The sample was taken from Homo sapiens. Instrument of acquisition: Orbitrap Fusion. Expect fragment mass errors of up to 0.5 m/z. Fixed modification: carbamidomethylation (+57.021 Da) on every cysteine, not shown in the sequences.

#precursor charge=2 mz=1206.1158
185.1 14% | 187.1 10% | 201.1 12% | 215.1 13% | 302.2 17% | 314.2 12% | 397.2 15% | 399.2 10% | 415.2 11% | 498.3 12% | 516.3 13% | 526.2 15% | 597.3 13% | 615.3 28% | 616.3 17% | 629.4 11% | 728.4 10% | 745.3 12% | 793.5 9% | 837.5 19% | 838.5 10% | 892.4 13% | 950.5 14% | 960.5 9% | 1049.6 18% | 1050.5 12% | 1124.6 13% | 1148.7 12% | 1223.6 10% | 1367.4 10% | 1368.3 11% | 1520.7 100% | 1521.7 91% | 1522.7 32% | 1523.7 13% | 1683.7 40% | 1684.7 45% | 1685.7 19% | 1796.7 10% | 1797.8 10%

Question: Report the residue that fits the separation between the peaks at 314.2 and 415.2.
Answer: Gap 101.0: threonine (T), residue mass 101.0.

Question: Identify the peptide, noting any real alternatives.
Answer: DVVTEAIYPEAVTMFSVNLFR[+10.0083] 0.99

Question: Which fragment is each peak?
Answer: 185.1 (y1+); 187.1 (a2+); 215.1 (b2+); 314.2 (b3+); 397.2 (b4-H2O+); 415.2 (b4+); 516.3 (a5+); 526.2 (b5-H2O+); 597.3 (b6-H2O+); 615.3 (b6+); 728.4 (b7+); 745.3 (y6+); 892.4 (y7+); 960.5 (a9+); 1049.6 (y18++); 1124.6 (y9+); 1148.7 (y20++); 1223.6 (y10+); 1520.7 (y13+); 1521.7 (y13+ iso1); 1683.7 (y14+); 1684.7 (y14+ iso1)

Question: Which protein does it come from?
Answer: Serine/threonine-protein phosphatase 2A 56 kDa regulatory subunit delta isoform (PPP2R5D, Q14738), residues 161 to 181.

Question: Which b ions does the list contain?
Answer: b2, b3, b4, b6 and b7.

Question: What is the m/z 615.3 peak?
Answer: The ion b6+ gives the peak at m/z 615.3; it corresponds to the first 6 residues (DVVTEA), charge 1+.